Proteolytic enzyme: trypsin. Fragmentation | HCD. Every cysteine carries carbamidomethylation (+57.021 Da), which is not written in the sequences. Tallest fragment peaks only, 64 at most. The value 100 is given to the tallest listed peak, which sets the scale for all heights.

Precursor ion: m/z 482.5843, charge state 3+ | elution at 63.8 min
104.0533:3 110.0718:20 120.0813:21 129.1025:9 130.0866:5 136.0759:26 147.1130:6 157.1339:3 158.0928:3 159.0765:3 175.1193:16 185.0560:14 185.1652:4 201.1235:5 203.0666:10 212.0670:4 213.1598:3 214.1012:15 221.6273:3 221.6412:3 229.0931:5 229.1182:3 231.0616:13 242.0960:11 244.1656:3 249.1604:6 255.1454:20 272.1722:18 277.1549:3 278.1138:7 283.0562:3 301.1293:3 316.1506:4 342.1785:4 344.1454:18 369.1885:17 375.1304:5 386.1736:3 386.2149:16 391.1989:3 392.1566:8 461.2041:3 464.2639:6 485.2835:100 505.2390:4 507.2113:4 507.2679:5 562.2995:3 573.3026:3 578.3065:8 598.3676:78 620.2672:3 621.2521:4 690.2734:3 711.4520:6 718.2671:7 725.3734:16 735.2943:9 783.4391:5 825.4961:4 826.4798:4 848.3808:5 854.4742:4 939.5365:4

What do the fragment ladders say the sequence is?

The precursor, m/z 482.5843 with charge state 3+, has neutral mass 1444.731 Da.

Start at 19.018 (water plus a proton) and follow the y series from the C-terminus:
y1 175.1193: +156.1015 = R
y2 272.1722: +97.0529 = P
y3 386.2149: +114.0427 = N
y4 485.2835: +99.0686 = V
y5 598.3676: +113.0841 = L/I
y6 711.4520: +113.0844 = L/I
y7 825.4961: +114.0441 = N
y8 939.5365: +114.0404 = N
From the last y ion up to MH+: 506.20 = a stretch that the mass alone does not identify

In the b series, reading runs from the N-terminus and begins at a proton (1.007):
b2 231.0616: +230.0543 = perhaps D + D
b3 344.1454: +113.0838 = L/I
b4 507.2113: +163.0659 = Y
b5 621.2521: +114.0408 = N
b6 735.2943: +114.0422 = N
b7 848.3808: +113.0865 = L/I

Combined: {230.0543}LYNNLLVNPR. These steps give only the mass of each gap. Any L could be I.

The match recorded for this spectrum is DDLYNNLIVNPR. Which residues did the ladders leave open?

230.0543 = DD (calculated 230.054)
The peptide's calculated mass is 1444.731 Da.

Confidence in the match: 0.99
Interpreted peaks: 175.1193 is y(1)+, 272.1722 is y(2)+, 386.2149 is y(3)+, 485.2835 is y(4)+, 598.3676 is y(5)+, 711.4520 is y(6)+, 825.4961 is y(7)+, 939.5365 is y(8)+, 231.0616 is b(2)+, 344.1454 is b(3)+, 507.2113 is b(4)+, 621.2521 is b(5)+, 735.2943 is b(6)+, 848.3808 is b(7)+, 158.0928 is y(1)-NH3+, 255.1454 is y(2)-NH3+, 369.1885 is y(3)-NH3+, 718.2671 is b(6)-NH3+, 203.0666 is a(2)+, 316.1506 is a(3)+, 185.1652 is IV-CO internal, 201.1235 is DL-CO internal, 213.1598 is IV internal, 229.0931 is NN internal, 229.1182 is DL internal, 249.1604 is LY-CO internal, 277.1549 is LY internal, 278.1138 is YN internal, 342.1785 is NNL internal, 391.1989 is LYN internal, 392.1566 is YNN internal, 505.2390 is LYNN internal, 136.0759 is immonium Y